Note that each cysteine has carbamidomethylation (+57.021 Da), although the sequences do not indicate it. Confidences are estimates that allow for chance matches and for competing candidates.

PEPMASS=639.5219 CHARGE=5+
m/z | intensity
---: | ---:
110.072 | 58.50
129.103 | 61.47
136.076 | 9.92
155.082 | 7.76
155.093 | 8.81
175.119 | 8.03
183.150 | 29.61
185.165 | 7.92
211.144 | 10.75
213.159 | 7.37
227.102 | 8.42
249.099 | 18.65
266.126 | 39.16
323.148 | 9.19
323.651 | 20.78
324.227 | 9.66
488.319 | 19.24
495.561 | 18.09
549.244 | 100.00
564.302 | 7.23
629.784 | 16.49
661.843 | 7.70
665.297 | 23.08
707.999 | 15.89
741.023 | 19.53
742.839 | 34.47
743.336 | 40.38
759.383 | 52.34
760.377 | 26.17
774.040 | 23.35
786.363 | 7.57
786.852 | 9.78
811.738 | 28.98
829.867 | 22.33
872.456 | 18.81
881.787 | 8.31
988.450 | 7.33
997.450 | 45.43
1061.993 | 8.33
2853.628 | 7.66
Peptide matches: {"HQGPEPLLVVKPTHSSPEGGCREVPQAASK isolated at M+1": 0.35, "HQGPEPLLVVKPTHSSPEGGCREVPQ[+0.9840]AASK": 0.25, "anything else": 0.40}
Fragment assignments (best match): imm(H) at 110.072 | y1-H2O at 129.103 | b2-NH3 at 249.099 | b2 at 266.126 | b3 at 323.148 | b6^2 at 323.651 | internal PLL at 324.227 | b5 at 549.244 | b7 at 759.383 | b8 at 872.456

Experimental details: The analysed material came from Homo sapiens. Peptides were produced with trypsin as the protease. Fragmentation mode: HCD.